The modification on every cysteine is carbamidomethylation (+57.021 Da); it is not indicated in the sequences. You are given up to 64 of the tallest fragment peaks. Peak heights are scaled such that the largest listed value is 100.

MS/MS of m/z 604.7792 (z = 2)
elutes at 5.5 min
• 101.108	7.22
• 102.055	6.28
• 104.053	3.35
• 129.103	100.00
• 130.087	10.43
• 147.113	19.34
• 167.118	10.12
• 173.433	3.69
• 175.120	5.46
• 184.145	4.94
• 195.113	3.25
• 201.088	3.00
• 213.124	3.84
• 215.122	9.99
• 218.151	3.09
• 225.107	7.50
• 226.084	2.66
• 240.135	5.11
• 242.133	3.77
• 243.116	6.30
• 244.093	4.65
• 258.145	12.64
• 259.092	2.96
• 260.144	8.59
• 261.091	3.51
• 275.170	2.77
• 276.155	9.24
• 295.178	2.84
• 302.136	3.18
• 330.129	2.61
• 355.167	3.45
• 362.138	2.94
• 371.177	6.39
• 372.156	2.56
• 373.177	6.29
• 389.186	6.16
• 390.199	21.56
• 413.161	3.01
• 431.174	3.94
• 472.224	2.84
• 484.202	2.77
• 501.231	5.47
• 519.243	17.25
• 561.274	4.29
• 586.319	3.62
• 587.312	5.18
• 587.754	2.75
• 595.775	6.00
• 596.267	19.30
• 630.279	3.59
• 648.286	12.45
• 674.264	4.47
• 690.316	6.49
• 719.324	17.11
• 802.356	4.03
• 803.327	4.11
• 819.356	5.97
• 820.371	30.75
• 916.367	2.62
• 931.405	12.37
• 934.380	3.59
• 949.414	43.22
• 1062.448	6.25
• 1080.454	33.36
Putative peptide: KMETAEENEK (0.99)
Modifications: none; Monoisotopic mass: 1207.5391 Da; Precursor error: +4.0 ppm; Intensity explained: 83%; Backbone bonds with an ion: 9 of 9; Protein match: Nucleolar protein 56 (At1g56110, A0A178WNA8); Neutral mass: 1207.544 Da; Order taken from the database: none
Peak labels:
m/z 101.108: a1+
m/z 102.055: immonium E
m/z 104.053: immonium M
m/z 129.103: y1-H2O+
m/z 130.087: y1-NH3+
m/z 147.113: y1+
m/z 201.088: internal AE
m/z 226.084: internal EN-H2O
m/z 242.133: b2-H2O+
m/z 243.116: b2-NH3+
m/z 244.093: internal EN
m/z 258.145: y2-H2O+
m/z 259.092: internal EE
m/z 260.144: b2+
m/z 261.091: internal ME
m/z 276.155: y2+
m/z 302.136: internal ETA
m/z 330.129: internal AEE
m/z 362.138: internal MET
m/z 371.177: b3-H2O+
m/z 372.156: b3-NH3+
m/z 373.177: y3-NH3+
m/z 389.186: b3+
m/z 390.199: y3+
m/z 472.224: b4-H2O+
m/z 501.231: y4-H2O+
m/z 519.243: y4+
m/z 561.274: b5+
m/z 595.775: parent-H2O++
m/z 596.267: parent-NH3++
m/z 630.279: y5-H2O+
m/z 648.286: y5+
m/z 690.316: b6+
m/z 719.324: y6+
m/z 802.356: y7-H2O+
m/z 819.356: b7+
m/z 820.371: y7+
m/z 916.367: b8-NH3+
m/z 931.405: y8-H2O+
m/z 949.414: y8+
m/z 1062.448: b9+
m/z 1080.454: y9+

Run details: Derived from Arabidopsis thaliana. Sample details: strain: T87 cell line; material: cultured cells; genotype: stably expressing 3xFLAG-10xHis-NRPE1 and GFP; extract: anti-FLAG affinity purified Pol V complex; medium: JPL3 medium. The proteins had been digested by trypsin. MS2 spectra: HCD, acquired on Q Exactive.